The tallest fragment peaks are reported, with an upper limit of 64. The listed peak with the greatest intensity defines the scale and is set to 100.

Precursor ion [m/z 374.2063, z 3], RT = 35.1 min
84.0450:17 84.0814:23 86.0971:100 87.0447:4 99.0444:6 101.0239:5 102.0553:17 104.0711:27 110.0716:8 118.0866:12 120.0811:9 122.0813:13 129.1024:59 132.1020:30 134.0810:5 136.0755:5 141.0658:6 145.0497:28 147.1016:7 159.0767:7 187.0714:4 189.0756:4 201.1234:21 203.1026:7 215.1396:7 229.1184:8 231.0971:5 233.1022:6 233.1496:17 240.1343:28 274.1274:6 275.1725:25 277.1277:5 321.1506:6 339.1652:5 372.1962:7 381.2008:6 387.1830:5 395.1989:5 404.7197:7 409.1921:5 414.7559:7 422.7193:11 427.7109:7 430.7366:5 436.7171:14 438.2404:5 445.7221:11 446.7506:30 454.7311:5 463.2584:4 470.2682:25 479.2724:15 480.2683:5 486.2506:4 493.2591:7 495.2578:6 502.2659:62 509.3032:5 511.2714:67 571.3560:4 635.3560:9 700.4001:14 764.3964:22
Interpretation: VEKEM[Oxidation]RVTL
Probability: 0.99
Other possibilities: none in contention
PTMs: oxidation on M5 | Monoisotopic mass: 1119.5958 Da | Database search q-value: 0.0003 | From protein: Cytoplasmic dynein 1 heavy chain 1 (DYNC1H1, Q14204) | Position in protein: 1705-1713
Fragment ions: {"y1+": 132.1020, "y2+": 233.1496, "y5+": 635.3560, "y6+": 764.3964, "y7++": 446.7506, "y8++": 511.2714, "b2+": 229.1184, "b4+": 486.2506, "b6++": 395.1989, "b8++": 495.2578, "y2-H2O+": 215.1396, "y5-CH4SO+": 571.3560, "y6-CH4SO+": 700.4001, "y7-NH3++": 438.2404, "y8-CH4SO++": 479.2724, "y8-H2O++": 502.2659, "a2+": 201.1234, "immonium E-H2O": 84.0450, "immonium K-NH3": 84.0814, "immonium L/I": 86.0971, "immonium E": 102.0553}

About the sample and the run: The sample originates from Homo sapiens. Sample conditions: strain: HMy2.C1R transfected with HLA-B*40:02; material: B lymphoblastoid cells; extract: HLA class I-bound peptides (W6/32 immunoaffinity, acid elution). No protease was added before measurement. Instrument used: Q Exactive. Fragmentation used: HCD.